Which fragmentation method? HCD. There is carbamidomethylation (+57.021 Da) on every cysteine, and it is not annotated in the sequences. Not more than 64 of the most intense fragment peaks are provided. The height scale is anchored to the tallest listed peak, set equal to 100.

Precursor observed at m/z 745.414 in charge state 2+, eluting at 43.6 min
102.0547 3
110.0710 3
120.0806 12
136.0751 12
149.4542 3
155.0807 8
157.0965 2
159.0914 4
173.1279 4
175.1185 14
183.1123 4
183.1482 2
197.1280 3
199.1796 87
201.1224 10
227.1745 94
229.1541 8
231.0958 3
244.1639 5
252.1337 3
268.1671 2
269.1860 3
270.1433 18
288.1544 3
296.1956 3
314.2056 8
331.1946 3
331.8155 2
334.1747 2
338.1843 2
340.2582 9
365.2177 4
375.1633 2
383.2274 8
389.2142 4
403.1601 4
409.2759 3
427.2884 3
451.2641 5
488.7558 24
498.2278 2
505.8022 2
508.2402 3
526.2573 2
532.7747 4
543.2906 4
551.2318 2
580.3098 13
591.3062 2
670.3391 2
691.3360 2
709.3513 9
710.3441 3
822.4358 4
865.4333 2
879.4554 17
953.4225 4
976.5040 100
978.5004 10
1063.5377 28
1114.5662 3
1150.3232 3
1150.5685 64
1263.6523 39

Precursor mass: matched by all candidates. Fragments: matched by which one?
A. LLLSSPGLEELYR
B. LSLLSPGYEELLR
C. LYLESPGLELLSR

Option: A; peptide: LLLSSPGLEELYR. Matched b and y ions by option: 15 for A, 9 for B and 1 for C.

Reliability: 99%
Ions assigned: y1 (175.1185), y2 (338.1843), y3 (451.2641), y4 (580.3098), y5 (709.3513), y6 (822.4358), y7 (879.4554), y8 (976.5040), y8++ (488.7558), y9 (1063.5377), y10 (1150.5685), y11 (1263.6523), b2 (227.1745), b3 (340.2582), b4 (427.2884), y5-H2O (691.3360), b4-H2O (409.2759), a2 (199.1796), int. PG (155.0807), int. LS-CO (173.1279), int. LS-H2O (183.1123), int. LS (201.1224), int. PGL (268.1671), int. LSS-H2O (270.1433), int. LSS (288.1544), int. LLS-H2O (296.1956), int. LLS (314.2056), E immonium (102.0547), Y immonium (136.0751)